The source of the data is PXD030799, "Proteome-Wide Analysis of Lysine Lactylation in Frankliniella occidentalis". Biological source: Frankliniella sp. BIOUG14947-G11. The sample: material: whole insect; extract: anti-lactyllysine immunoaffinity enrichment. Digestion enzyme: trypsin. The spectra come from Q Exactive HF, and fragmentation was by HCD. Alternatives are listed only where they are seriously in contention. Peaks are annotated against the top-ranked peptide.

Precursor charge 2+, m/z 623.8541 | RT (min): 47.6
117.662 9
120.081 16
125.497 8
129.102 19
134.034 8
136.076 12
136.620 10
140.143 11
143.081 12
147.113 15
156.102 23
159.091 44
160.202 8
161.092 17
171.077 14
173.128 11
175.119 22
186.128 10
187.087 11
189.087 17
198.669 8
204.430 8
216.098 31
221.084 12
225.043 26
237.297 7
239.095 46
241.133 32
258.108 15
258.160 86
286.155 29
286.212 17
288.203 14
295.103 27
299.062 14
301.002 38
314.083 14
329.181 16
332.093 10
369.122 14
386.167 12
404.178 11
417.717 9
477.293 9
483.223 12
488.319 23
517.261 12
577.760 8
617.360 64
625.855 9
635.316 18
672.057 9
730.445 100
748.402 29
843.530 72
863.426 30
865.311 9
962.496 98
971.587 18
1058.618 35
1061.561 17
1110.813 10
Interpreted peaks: 175.119 (y1 +R), 288.203 (y2 +L), 488.319 (y3 +K(+72.02)), 617.360 (y4 +E), 730.445 (y5 +L), 843.530 (y6 +L), 971.587 (y7 +Q), 1058.618 (y8 +S), 189.087 (b2 +ST), 404.178 (b4 +SQ), 517.261 (b5 +L), 477.293 (y7-H2O²⁺), 171.077 (b2-H2O), 258.108 (b3-H2O), 386.167 (b4-H2O), 161.092 (a2), 329.181 (internal SQL)
Candidates:
  STSQLLEK(+72.02)LR (confidence 90%)
Modifications: lactylation on K8
Molecular formula: C53H95N15O19
Monoisotopic mass: 1245.6929 Da
Precursor error: +0.6 ppm
Cleavages seen: 8 of 9
Protein: Xaa-Pro aminopeptidase 1 (LOC113216671, A0A6J1TKN6)